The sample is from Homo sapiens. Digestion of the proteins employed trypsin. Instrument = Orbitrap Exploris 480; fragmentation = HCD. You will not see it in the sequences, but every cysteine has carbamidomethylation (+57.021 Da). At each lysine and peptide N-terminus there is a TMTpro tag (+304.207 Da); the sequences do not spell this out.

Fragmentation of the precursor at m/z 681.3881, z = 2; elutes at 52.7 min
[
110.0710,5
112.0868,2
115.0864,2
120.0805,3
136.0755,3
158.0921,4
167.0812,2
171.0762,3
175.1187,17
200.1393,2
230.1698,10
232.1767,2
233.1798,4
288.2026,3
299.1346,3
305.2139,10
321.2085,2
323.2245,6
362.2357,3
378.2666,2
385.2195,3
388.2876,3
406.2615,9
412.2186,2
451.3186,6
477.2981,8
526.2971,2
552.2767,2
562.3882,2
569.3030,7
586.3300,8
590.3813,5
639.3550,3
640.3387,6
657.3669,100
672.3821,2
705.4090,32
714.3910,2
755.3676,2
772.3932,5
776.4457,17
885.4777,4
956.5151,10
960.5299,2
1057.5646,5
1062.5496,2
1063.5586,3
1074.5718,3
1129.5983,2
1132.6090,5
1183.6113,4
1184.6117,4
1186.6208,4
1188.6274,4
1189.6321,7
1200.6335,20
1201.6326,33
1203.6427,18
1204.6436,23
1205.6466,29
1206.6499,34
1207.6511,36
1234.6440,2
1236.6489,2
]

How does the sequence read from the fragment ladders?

The precursor ion at m/z 681.3881 carries charge 2+, so its neutral mass is 1360.762 Da.

y ladder, starting at 19.018 for water plus a proton, read from the C-terminus:
y1 175.1187: +156.1009 = R
y2 288.2026: +113.0839 = L/I
y(n) 586.3300: +298.1274 = an unresolved gap
y(n) 657.3669: +71.0369 = A
y(n) 772.3932: +115.0263 = D
y(n) 885.4777: +113.0845 = L/I
y(n) 956.5151: +71.0374 = A
Delta (MH+ - last y): 405.25 = T with the terminal +304.21

The b-ion series, read from the N-terminus, with a start of 1.007 (one proton):
b1 406.2615: +405.2542 = T with the terminal +304.21
b2 477.2981: +71.0366 = A
b3 590.3813: +113.0832 = L/I
b4 705.4090: +115.0277 = D
b5 776.4457: +71.0367 = A
b7 960.5299: +184.0842 = a mass that would fit P + S
b8 1074.5718: +114.0419 = N
From the last b ion to the whole peptide (MH+, less water): 269.19 = a mass that would fit L/I + R

These steps get as far as TALDA<gap 184.0842>NLR, leaving the gaps open. L stands for leucine or isoleucine, which have the same mass.

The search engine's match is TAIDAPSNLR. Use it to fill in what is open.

Gap 184.0842 -> PS (184.085)
The whole peptide comes to 1360.764 Da, against 1360.762 measured.

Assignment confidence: confident, 99%
Fragment annotation:
- y1 +R, 175.1187
- y2 +L, 288.2026
- y5 +PSN, 586.3300
- y6 +A, 657.3669
- y7 +D, 772.3932
- y8 +I, 885.4777
- y9 +A, 956.5151
- b1 +T, 406.2615
- b2 +A, 477.2981
- b3 +I, 590.3813
- b4 +D, 705.4090
- b5 +A, 776.4457
- b7 +PS, 960.5299
- b8 +N, 1074.5718
- y1-NH3, 158.0921
- y3-NH3, 385.2195
- y5-NH3, 569.3030
- y6-H2O, 639.3550
- y6-NH3, 640.3387
- y7-NH3, 755.3676
- a1, 378.2666
- a3, 562.3882
- parent-H2O 2+, 672.3821
- int. PSN, 299.1346
- int. PSNL, 412.2186
- immonium R-NH3, 112.0868
- intact tag, 305.2139